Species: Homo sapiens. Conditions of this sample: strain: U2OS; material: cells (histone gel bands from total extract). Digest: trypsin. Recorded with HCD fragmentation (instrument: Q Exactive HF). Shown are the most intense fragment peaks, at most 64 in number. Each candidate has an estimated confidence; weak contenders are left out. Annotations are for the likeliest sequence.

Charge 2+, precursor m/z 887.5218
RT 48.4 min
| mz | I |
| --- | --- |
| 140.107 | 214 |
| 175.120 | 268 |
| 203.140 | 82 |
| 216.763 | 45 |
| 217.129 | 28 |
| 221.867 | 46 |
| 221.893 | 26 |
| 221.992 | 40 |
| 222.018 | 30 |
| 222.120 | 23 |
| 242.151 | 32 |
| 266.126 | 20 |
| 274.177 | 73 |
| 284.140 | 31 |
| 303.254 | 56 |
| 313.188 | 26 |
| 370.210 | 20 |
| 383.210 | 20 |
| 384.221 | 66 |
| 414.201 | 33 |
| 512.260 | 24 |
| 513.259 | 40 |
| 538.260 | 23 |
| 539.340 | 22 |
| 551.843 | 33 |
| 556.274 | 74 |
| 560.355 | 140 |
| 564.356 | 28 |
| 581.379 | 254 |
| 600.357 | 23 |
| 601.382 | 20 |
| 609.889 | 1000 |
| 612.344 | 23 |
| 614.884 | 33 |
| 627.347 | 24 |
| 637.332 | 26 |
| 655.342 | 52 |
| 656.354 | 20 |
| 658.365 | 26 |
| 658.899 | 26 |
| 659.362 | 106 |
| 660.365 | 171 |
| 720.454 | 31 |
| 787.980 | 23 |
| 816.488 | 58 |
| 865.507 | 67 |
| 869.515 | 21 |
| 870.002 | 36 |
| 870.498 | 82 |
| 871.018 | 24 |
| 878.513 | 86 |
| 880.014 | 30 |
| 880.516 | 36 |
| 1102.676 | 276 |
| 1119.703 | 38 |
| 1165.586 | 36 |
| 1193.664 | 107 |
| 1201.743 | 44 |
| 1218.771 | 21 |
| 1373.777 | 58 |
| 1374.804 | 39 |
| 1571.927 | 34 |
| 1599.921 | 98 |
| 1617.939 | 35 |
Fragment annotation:
175.120 → y1
581.379 → y5
1119.703 → y9
560.355 → y9++
1218.771 → y10
609.889 → y10++
787.980 → y13++
816.488 → y14++
384.221 → b4
556.274 → b6
655.342 → b7
1193.664 → b11
1599.921 → b15
564.356 → y5-NH3
720.454 → y6-NH3
1102.676 → y9-NH3
551.843 → y9-NH3++
1201.743 → y10-NH3
601.382 → y10-NH3++
538.260 → b6-H2O
637.332 → b7-H2O
627.347 → a7
1571.927 → a15
878.513 → p-H2O++
242.151 → int(GK[Propionyl])
313.188 → int(AGK[Propionyl])
370.210 → int(AGK[Propionyl]G)
414.201 → int(GK[Propionyl]GD)
Matches:
1. AAGK[Propionyl]GDVPTK[Propionyl]RPPVLR	40%
Precursor neutral mass: 1773.029 Da